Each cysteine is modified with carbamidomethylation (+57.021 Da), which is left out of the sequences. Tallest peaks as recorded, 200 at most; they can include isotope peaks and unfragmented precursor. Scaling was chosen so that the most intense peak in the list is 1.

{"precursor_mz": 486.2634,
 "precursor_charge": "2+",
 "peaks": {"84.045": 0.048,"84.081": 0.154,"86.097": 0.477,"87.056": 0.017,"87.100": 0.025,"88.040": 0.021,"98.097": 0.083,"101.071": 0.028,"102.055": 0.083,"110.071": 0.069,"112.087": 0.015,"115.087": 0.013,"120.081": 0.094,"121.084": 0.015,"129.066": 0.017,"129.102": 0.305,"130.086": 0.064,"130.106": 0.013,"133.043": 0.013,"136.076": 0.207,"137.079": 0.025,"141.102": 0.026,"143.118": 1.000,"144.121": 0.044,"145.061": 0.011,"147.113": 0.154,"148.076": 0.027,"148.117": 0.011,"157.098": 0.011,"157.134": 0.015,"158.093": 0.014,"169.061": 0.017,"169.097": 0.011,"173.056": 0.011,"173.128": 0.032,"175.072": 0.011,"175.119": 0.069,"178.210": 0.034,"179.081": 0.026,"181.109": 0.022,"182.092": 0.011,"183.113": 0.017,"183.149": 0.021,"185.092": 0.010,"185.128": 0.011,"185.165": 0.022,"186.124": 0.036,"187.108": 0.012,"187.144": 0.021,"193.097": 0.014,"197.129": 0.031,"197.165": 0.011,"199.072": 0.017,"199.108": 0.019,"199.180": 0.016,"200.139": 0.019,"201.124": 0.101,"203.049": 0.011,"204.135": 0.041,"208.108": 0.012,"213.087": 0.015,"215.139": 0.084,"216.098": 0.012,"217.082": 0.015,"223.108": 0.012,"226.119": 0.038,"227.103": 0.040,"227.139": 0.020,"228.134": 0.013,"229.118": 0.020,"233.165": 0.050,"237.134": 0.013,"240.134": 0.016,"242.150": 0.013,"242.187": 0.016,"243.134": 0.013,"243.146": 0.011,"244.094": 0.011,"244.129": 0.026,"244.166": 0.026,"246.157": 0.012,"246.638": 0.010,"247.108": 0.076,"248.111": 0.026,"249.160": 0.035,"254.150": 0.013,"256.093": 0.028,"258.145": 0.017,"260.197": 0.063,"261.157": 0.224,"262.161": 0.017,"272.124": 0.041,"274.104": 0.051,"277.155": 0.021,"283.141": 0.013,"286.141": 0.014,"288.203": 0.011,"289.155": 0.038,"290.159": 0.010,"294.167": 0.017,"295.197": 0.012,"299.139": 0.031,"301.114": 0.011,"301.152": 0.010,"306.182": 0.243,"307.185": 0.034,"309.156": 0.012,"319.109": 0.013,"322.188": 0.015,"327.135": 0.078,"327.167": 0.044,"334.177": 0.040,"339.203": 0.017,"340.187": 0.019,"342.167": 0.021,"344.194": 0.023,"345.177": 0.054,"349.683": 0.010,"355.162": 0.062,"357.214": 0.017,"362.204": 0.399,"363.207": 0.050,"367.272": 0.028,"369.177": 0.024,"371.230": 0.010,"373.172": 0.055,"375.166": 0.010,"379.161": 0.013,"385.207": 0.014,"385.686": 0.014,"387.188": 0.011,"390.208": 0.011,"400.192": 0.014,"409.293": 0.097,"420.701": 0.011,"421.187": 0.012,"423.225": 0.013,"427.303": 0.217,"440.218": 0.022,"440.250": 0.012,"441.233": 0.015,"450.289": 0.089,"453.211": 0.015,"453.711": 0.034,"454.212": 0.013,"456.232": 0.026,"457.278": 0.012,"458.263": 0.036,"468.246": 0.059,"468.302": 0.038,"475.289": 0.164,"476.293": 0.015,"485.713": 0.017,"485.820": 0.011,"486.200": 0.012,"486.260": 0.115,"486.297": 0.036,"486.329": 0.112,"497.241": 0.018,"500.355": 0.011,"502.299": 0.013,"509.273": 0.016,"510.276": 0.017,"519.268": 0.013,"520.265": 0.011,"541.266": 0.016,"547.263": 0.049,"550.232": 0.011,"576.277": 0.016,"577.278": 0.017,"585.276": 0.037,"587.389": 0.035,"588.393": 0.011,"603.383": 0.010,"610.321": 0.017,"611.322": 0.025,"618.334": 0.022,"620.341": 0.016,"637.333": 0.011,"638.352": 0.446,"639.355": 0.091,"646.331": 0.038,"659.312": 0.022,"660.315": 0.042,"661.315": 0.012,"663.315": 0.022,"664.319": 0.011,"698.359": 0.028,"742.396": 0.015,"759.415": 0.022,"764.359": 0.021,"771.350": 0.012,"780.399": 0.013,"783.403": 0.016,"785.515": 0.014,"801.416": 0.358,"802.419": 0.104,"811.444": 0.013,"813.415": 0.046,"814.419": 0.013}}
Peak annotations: 147.113 is y_1 +K, 475.289 is y_4 +KEA, 638.352 is y_5 +Y, 801.416 is y_6 +Y, 334.177 is b_2 +[Acetyl]-KY, 497.241 is b_3 +Y, 129.102 is y_1-H2O, 130.086 is y_1-NH3, 200.139 is y_2-H2O, 201.124 is y_2-NH3, 457.278 is y_4-H2O, 458.263 is y_4-NH3, 620.341 is y_5-H2O, 783.403 is y_6-H2O, 369.177 is b_5-NH3 2+, 143.118 is a_1, 306.182 is a_2, 486.260 is prec 2+, 84.045 is imm E-H2O, 84.081 is imm K-NH3, 102.055 is imm E, 136.076 is imm Y, 130.106 is y_1-H2O isotope, 137.079 is imm Y isotope, 144.121 is a_1 isotope, 148.117 is y_1 isotope, 307.185 is a_2 isotope, 476.293 is y_4 isotope, 639.355 is y_5 isotope, 802.419 is y_6 isotope
Match: [Acetyl]-KYYKEAK [98%]
Calculated monoisotopic mass: 970.5124 Da
Matched intensity: 42%
Measured neutral mass: 970.512 Da
Order taken from the database: K4-A6

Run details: Species sampled: Borreliella burgdorferi. Conditions of this sample: run type: fraction series; strain: B31-5A4; extract: total proteome, high pH reversed-phase fractionation; fraction: fraction 6.